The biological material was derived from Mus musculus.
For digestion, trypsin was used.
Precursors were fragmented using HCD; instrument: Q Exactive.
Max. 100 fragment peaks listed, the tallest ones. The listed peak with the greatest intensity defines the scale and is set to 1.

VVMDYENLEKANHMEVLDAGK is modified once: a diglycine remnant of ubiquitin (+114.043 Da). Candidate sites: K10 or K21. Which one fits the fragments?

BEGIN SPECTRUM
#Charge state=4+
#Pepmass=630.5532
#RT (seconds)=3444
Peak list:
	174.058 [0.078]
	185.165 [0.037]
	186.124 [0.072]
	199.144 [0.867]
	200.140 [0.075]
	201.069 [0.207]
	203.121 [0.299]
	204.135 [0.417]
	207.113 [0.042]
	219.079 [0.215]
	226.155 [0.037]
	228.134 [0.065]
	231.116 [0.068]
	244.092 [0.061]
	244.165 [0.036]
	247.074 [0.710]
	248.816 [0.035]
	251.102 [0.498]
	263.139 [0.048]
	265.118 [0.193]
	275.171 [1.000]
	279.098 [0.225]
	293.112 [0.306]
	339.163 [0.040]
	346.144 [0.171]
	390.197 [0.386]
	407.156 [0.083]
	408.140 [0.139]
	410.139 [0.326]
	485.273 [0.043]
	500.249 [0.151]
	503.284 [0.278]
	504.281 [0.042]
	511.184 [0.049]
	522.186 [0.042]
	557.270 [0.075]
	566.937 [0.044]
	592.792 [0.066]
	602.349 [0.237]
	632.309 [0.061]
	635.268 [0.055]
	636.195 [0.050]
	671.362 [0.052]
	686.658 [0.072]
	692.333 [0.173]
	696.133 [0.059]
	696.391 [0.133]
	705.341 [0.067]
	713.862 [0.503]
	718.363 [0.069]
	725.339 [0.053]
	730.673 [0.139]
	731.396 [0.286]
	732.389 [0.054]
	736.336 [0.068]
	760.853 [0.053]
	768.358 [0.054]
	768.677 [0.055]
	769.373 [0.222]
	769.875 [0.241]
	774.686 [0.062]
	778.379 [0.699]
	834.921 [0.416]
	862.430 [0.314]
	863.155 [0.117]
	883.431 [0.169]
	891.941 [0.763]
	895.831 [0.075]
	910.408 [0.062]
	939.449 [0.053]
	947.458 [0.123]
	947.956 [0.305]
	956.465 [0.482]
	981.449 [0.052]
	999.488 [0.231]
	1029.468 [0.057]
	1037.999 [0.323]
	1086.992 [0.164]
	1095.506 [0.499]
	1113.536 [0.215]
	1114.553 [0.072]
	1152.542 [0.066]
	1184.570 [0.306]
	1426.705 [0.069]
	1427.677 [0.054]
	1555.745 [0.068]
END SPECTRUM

Judged by y2+ at 204.135, y3+ at 275.171 and y4+ at 390.197, the fit is to K10 and not to K21. site: K10 | peptide: VVMDYENLEK[GG]ANHMEVLDAGK.

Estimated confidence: 99%
Fragment matches:
| m/z | ion |
|---|---|
| 186.12 | y2-H2O+ |
| 199.14 | b2+ |
| 200.14 | int NL-CO |
| 203.12 | int VM-CO |
| 204.14 | y2+ |
| 219.08 | int MD-CO |
| 228.13 | int NL |
| 231.12 | int VM |
| 244.09 | int EN |
| 247.07 | int MD |
| 251.10 | int DY-CO |
| 265.12 | int YE-CO |
| 275.17 | y3+ |
| 279.10 | int DY |
| 293.11 | int YE |
| 346.14 | int VMD |
| 390.20 | y4+ |
| 407.16 | int YEN |
| 408.14 | int DYE |
| 410.14 | int MDY |
| 485.27 | y5-H2O+ |
| 500.25 | y9++ |
| 503.28 | y5+ |
| 522.19 | int DYEN |
| 557.27 | y10++ |
| 592.79 | y11++ |
| 602.35 | y6+ |
| 692.33 | y17+++ |
| 705.34 | y12-NH3++ |
| 713.86 | y12++ |
| 730.67 | y18+++ |
| 731.40 | y7+ |
| 760.85 | b12++ |
| 769.37 | y13-H2O++ |
| 769.88 | y13-H2O++ iso1 |
| 778.38 | y13++ |
| 834.92 | y14++ |
| 862.43 | y8+ |
| 883.43 | y15-NH3++ |
| 891.94 | y15++ |
| 947.46 | y16-H2O++ |
| 947.96 | y16-NH3++ |
| 956.47 | y16++ |
| 999.49 | y9+ |
| 1038.00 | y17++ |
| 1086.99 | y18-NH3++ |
| 1095.51 | y18++ |
| 1113.54 | y10+ |
| 1184.57 | y11+ |
| 1426.71 | y12+ |
| 1555.75 | y13+ |